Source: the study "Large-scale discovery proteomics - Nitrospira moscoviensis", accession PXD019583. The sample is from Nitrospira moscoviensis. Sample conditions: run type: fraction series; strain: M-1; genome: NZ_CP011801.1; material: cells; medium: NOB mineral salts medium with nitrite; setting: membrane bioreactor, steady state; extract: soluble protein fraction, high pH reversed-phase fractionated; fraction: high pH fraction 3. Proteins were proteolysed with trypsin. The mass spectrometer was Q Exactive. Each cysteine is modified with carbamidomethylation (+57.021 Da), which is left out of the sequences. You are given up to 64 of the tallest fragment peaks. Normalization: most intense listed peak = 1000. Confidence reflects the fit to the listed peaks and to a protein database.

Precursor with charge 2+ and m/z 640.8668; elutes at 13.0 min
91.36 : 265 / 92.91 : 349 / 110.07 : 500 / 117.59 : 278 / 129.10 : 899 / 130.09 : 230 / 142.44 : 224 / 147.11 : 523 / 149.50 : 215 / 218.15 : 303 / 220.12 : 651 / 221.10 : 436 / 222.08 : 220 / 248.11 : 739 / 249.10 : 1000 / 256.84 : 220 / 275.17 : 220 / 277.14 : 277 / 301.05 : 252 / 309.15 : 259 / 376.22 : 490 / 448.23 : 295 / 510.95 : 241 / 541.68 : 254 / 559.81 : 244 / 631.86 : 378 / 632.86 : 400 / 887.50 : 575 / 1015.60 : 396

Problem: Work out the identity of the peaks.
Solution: [(110.07, "imm H"), (129.10, "y1-H2O"), (130.09, "y1-NH3"), (147.11, "y1"), (218.15, "y2"), (248.11, "b2-H2O"), (249.10, "b2-NH3"), (275.17, "y3"), (376.22, "y4"), (448.23, "b4-NH3"), (631.86, "p-H2O++"), (887.50, "y9"), (1015.60, "y10")]

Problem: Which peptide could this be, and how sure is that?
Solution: QHKADLIVTGAK
ID confidence: 0.99
Alternatives: n/a